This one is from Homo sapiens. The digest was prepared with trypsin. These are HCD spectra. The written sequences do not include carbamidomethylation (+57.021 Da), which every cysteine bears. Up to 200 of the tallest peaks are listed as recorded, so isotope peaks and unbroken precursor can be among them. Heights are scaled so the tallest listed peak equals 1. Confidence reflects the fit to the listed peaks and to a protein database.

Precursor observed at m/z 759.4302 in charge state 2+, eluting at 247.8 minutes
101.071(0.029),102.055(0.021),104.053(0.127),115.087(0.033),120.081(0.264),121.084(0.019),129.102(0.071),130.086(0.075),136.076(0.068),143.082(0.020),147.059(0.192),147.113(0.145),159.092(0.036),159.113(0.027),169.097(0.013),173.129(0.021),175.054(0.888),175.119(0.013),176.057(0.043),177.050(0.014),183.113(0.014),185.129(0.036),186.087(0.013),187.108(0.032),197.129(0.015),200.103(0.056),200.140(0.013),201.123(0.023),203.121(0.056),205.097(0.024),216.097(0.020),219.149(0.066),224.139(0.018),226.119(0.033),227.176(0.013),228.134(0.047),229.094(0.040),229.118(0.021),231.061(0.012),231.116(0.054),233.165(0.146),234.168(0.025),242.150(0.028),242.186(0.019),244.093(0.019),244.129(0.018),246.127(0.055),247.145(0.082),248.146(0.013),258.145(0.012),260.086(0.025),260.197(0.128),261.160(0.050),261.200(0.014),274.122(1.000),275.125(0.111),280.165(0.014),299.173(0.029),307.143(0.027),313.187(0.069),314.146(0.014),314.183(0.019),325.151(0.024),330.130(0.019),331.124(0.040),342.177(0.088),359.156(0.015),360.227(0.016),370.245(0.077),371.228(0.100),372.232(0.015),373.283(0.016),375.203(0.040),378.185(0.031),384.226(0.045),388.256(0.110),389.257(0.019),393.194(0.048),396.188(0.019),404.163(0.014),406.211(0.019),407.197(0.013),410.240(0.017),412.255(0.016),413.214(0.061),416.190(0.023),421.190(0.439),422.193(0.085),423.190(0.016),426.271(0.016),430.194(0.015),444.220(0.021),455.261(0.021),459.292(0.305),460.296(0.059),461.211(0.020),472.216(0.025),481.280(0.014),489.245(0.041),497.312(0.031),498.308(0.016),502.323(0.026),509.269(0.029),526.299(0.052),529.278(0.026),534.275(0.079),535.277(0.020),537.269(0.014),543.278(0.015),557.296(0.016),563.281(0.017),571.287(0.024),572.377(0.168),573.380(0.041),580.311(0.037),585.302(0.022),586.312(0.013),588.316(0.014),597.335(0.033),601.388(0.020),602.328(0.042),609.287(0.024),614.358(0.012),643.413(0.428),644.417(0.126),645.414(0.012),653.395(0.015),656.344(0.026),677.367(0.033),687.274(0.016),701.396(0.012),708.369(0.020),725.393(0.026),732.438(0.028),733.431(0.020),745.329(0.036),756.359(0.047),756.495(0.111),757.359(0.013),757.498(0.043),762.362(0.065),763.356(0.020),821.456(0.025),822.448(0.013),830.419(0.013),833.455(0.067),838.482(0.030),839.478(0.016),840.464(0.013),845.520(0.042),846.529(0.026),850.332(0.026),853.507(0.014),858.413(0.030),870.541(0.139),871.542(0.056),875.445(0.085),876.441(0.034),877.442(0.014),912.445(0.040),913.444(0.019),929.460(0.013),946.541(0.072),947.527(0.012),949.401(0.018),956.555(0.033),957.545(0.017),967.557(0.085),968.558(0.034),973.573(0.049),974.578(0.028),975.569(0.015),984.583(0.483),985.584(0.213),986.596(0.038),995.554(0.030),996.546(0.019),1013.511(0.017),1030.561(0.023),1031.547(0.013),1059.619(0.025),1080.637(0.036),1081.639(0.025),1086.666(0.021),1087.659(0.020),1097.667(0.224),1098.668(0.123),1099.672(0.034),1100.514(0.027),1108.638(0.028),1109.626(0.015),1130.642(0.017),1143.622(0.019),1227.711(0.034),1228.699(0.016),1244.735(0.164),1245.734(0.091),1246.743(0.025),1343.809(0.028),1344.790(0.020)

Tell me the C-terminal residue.
Lysine, i.e. K.

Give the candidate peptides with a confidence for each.
[+43.0058]-MVFINNIALAQIK
Confidence: 0.99

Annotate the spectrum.
101.071 Q immonium, 104.053 M immonium, 120.081 F immonium, 121.084 F immonium 13C, 129.102 y1-H2O, 130.086 y1-NH3, 147.059 a1, 147.113 y1, 175.054 b1, 176.057 b1 13C, 185.129 IA internal, 200.103 AQ internal, 200.140 IN-CO internal, 219.149 VF-CO internal, 228.134 IN internal, 229.094 NN internal, 233.165 FI-CO internal, 234.168 FI-CO internal 13C, 242.150 QI internal, 242.186 y2-H2O, 246.127 a2, 247.145 VF internal, 248.146 VF internal 13C, 260.197 y2, 261.160 FI internal, 261.200 y2 13C, 274.122 b2, 275.125 b2 13C, 299.173 NIA internal, 313.187 LAQ internal, 342.177 INN internal, 360.227 VFI internal, 370.245 y3-H2O, 371.228 y3-NH3, 372.232 y3-NH3 13C, 375.203 FIN internal, 384.226 ALAQ internal, 388.256 y3, 389.257 y3 13C, 393.194 a3, 412.255 NIAL internal, 413.214 NNIA internal, 421.190 b3, 422.193 b3 13C, 426.271 LAQI internal, 455.261 INNI internal, 459.292 y4, 460.296 y4 13C, 489.245 FINN internal, 534.275 b4, 535.277 b4 13C, 572.377 y5, 573.380 y5 13C, 614.358 y11-NH3 2+, 643.413 y6, 644.417 y6 13C, 645.414 y6 13C2, 745.329 b6-NH3, 756.495 y7, 757.498 y7 13C, 762.362 b6, 853.507 y8-NH3, 858.413 b7-NH3, 870.541 y8, 871.542 y8 13C, 875.445 b7, 876.441 b7 13C, 877.442 b7 13C2, 929.460 b8-NH3, 967.557 y9-NH3, 968.558 y9-NH3 13C, 984.583 y9, 985.584 y9 13C, 986.596 y9 13C2, 1080.637 y10-NH3, 1081.639 y10-NH3 13C, 1097.667 y10, 1098.668 y10 13C, 1099.672 y10 13C2, 1227.711 y11-NH3, 1244.735 y11, 1245.734 y11 13C, 1246.743 y11 13C2, 1343.809 y12

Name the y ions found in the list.
y1, y2, y3, y4, y5, y6, y7, y8, y9, y10, y11 and y12.

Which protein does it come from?
Leucine-rich PPR motif-containing protein, mitochondrial (LRPPRC, P42704), residues 1177 to 1189.

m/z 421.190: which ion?
Peak m/z 421.190 -> b3: the first 3 residues (MVF), charge 1+.

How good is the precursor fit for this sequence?
Using the theoretical m/z of 759.4291, one obtains an error of +1.5 ppm.